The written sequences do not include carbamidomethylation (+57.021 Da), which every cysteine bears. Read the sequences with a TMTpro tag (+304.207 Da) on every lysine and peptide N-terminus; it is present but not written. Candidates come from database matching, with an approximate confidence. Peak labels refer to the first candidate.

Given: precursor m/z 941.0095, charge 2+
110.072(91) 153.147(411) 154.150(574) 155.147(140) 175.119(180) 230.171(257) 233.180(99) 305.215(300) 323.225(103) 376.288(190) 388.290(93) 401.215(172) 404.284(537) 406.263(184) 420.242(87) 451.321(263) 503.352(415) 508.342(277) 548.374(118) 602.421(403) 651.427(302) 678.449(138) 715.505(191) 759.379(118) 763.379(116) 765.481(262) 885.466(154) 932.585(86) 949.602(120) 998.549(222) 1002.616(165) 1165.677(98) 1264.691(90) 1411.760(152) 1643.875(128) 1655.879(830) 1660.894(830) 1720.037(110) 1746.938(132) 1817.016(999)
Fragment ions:
175.119 y1
406.263 b1
885.466 b6
998.549 b7
1264.691 y12-CH4SO
1411.760 y13-CH4SO
305.215 whole tag
Peptide: TFSSSALLM(ox)YLATR [90%]
Monoisotopic mass: 1880.0038 Da
Mass error: +0.3 ppm
Matched intensity: 13%
Cleavages seen: 4 of 13
Protein match: Laminin subunit alpha-2 (LAMA2, P24043)
Location: 2370-2383
Observed mass: 1880.004 Da
Order not fixed by the main ion series: F2-A6, L8-T13

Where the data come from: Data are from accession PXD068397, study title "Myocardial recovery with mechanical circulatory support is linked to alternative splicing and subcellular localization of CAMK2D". Source organism: Homo sapiens. Peptides were produced with trypsin as the protease. The instrument was Q Exactive HF-X. Fragments with a clear isotope pattern were recalculated as singly charged ions.